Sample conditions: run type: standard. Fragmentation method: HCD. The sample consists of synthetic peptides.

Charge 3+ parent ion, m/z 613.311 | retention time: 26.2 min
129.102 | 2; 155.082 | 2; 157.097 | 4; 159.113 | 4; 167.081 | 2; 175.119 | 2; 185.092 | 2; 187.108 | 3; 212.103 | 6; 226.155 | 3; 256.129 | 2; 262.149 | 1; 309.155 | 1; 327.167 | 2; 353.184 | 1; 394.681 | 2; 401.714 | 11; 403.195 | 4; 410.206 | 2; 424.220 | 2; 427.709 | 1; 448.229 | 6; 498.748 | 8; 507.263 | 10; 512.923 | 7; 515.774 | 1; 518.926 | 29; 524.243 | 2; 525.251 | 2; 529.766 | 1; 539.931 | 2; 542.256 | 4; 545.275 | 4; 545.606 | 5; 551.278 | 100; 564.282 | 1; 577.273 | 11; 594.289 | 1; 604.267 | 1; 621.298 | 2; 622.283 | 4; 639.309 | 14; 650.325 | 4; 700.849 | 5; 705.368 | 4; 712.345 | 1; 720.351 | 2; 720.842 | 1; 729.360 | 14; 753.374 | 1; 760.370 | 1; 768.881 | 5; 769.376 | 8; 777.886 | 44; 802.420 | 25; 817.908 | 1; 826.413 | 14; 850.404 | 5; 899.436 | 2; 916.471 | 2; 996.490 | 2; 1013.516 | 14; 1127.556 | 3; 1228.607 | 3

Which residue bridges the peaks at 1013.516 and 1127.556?
That is a gap of 114.040, so it matches asparagine (N) (residue mass 114.043).

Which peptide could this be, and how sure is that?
{"VSPPGTATNPNPKEWSR": 0.99}

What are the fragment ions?
155.08 = int(PG) | 157.10 = int(SP-28) | 159.11 = a2 | 167.08 = int(SP-18) | 175.12 = y1 | 185.09 = int(SP) | 187.11 = b2 | 212.10 = int(NP) | 226.16 = int(PK) | 256.13 = int(PGT) | 262.15 = y2 | 309.16 = int(PNP) | 327.17 = int(PGTA) | 353.18 = y5(2+) | 401.71 = y6(2+) | 424.22 = int(PPGTA) | 448.23 = y3 | 498.75 = y8-17(2+) | 507.26 = y8(2+) | 518.93 = y14(3+) | 542.26 = int(PGTATN) | 551.28 = y15(3+) | 564.28 = y9(2+) | 577.27 = y4 | 650.33 = y11(2+) | 700.85 = y12(2+) | 705.37 = y5 | 720.35 = y13-18(2+) | 720.84 = y13-17(2+) | 729.36 = y13(2+) | 768.88 = y14-18(2+) | 769.38 = y14-17(2+) | 777.89 = y14(2+) | 802.42 = y6 | 826.41 = y15(2+) | 899.44 = y7-17 | 916.47 = y7 | 996.49 = y8-17 | 1013.52 = y8 | 1127.56 = y9 | 1228.61 = y10